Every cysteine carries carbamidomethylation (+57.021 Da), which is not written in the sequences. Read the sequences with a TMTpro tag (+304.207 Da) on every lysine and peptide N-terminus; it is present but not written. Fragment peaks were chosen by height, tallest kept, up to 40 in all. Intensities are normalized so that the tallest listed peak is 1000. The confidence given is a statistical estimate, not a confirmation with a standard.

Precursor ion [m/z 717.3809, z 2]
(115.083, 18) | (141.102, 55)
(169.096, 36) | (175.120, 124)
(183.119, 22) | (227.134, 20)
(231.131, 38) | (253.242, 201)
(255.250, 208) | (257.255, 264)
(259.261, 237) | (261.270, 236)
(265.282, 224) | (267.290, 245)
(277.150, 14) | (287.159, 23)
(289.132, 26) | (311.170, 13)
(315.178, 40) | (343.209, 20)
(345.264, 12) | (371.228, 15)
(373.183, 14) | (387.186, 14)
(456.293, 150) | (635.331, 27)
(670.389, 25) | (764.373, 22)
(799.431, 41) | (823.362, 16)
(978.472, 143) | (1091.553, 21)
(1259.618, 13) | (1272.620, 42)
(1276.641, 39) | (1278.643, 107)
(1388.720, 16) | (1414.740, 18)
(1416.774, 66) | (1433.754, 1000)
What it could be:
1. SQDEVDIPAR, good
Modifications: only the fixed ones
Molecular formula: C54[13C]7H101N15[15N]2O22
Precursor mass error: -0.7 ppm
Explained intensity: 41%
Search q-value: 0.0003
Peak assignments: 1433.754 [precursor], 456.293 [y4], 978.472 [b6], 175.120 [y1], 799.431 [y7], 635.331 [b3], 670.389 [y6], 764.373 [b4], 1091.553 [b7], 343.209 [y3]

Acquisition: Sample species: Cricetulus griseus. Recorded for this sample: run type: fraction series; strain: CHO-K1 GS; material: cells; extract: tryptic peptides, high pH reversed-phase fraction; fraction: fraction 1. Proteins were proteolysed with trypsin. Acquisition was done on timsTOF Pro.